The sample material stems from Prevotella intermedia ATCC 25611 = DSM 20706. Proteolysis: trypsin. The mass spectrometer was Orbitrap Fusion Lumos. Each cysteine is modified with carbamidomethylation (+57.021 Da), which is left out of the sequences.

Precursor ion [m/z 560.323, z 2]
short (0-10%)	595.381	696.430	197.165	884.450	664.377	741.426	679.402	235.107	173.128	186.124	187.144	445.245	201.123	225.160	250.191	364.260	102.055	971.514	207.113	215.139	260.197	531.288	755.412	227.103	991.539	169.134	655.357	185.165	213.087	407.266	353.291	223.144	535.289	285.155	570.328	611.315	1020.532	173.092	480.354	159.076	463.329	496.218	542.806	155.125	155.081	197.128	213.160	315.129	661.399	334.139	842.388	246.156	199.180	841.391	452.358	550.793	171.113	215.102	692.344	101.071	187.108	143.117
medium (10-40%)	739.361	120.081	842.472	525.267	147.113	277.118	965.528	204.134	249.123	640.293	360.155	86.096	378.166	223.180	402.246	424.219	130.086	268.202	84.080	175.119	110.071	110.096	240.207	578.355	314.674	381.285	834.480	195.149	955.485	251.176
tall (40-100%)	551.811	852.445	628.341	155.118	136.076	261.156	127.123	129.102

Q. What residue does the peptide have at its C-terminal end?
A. K, that is, lysine.

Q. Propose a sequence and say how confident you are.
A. (+26)-KIIVDTYGGK
Match confidence: 90%
Not ruled out: -

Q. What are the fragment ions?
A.
- y1, 147.113
- y2, 204.134
- y3, 261.156
- y4, 424.219
- y5, 525.267
- y6, 640.293
- y7, 739.361
- y8, 852.445
- y9, 965.528
- b1, 155.118
- b2, 268.202
- b3, 381.285
- b4, 480.354
- b5, 595.381
- b6, 696.430
- y1-H2O, 129.102
- y1-NH3, 130.086
- y2-H2O, 186.124
- y2-NH3, 187.108
- b2-H2O, 250.191
- b2-NH3, 251.176
- b3-NH3, 364.260
- b4-NH3, 463.329
- b5-NH3, 578.355
- b6-NH3, 679.402
- b7-NH3, 842.472
- a1, 127.123
- a2, 240.207
- a3, 353.291
- a4, 452.358
- parent-NH3++, 551.811
- int(IV-CO), 185.165
- int(IV), 213.160
- int(VD), 215.102
- immonium K-NH3, 84.080
- immonium L/I, 86.096
- immonium Y, 136.076